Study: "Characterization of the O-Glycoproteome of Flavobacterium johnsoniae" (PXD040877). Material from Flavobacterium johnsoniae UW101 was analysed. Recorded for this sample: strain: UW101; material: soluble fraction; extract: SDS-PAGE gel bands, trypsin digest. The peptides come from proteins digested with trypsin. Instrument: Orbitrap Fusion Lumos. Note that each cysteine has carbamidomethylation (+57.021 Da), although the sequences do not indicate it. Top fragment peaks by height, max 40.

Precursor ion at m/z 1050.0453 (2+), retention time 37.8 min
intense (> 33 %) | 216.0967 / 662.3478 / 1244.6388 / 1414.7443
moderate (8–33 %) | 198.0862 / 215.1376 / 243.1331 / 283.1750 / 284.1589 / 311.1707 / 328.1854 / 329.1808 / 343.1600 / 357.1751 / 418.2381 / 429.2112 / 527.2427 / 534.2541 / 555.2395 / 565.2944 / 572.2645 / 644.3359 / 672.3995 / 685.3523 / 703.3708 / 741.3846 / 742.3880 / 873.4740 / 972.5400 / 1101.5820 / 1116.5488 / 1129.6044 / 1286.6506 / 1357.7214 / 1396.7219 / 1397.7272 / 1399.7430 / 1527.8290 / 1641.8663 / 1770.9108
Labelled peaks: 418.2381 (y3), 703.3708 (y6), 873.4740 (y8), 972.5400 (y9), 1101.5820 (y10), 1244.6388 (y11), 1357.7214 (y12), 1414.7443 (y13), 1527.8290 (y14), 1641.8663 (y15), 1770.9108 (y16), 216.0967 (b2), 329.1808 (b3), 572.2645 (b5), 685.3523 (b6), 1396.7219 (b13), 1397.7272 (y13-17), 198.0862 (b2-18), 311.1707 (b3-18), 555.2395 (b5-17), 215.1376 (int. IE-28), 243.1331 (int. IE), 357.1751 (int. NIE)
Peptide call: TNIENIGLE[Methyl]EVGIAVDRDK
Conf.: fairly high, 90%
Next best: -
Modified residues: methylation on E9
Precursor mass error: -6.9 ppm
Matched intensity: 64%
Bonds covered: 12 of 18
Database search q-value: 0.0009
Protein match: Dihydrolipoyl dehydrogenase (Fjoh_4676, A5FAU2)
Residues the ladder does not order: T1-N2, G12-I13, A14-D16, R17-K19